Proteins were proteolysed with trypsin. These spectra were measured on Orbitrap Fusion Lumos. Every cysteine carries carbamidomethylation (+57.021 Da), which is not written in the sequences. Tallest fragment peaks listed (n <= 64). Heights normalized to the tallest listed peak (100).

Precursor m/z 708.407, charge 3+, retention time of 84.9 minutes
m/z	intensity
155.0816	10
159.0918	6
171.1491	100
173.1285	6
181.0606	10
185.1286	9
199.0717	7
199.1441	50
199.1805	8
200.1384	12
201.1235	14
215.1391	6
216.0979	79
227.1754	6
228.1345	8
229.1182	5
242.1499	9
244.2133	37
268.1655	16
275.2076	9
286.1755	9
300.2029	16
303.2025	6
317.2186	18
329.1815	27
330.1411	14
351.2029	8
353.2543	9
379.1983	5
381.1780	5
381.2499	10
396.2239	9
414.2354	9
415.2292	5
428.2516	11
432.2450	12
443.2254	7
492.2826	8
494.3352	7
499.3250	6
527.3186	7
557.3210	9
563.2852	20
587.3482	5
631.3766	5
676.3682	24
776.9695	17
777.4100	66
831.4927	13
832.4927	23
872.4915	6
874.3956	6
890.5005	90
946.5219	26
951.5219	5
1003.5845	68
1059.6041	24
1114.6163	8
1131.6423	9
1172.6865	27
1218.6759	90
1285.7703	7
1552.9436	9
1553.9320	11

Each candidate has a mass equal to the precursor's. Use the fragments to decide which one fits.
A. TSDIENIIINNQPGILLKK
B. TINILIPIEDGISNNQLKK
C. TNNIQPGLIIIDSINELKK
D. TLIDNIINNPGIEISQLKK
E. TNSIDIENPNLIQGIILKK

Candidate C, TNNIQPGLIIIDSINELKK.

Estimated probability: 99%
Labelled peaks: 275.2076 is y2, 631.3766 is y5, 831.4927 is y7, 946.5219 is y8, 1059.6041 is y9, 1172.6865 is y10, 1285.7703 is y11, 1552.9436 is y14, 776.9695 is y14^2, 216.0979 is b2, 330.1411 is b3, 443.2254 is b4, 951.5219 is b9, 499.3250 is y4-18, 832.4927 is y15-17^2, 199.0717 is b2-17, 415.2292 is a4, 268.1655 is int PGL, 381.2499 is int PGLI, 396.2239 is int IQPG, 494.3352 is int PGLII
Likely also present: VVSQLLTLMDGLK [z=2] - 199.1441 is b2, 286.1755 is b3, 317.2186 is y3, 414.2354 is b4, 432.2450 is y4, 527.3186 is b5, 563.2852 is y5, 676.3682 is y6, 890.5005 is y8, 1003.5845 is y9, 1131.6423 is y10, 1218.6759 is y11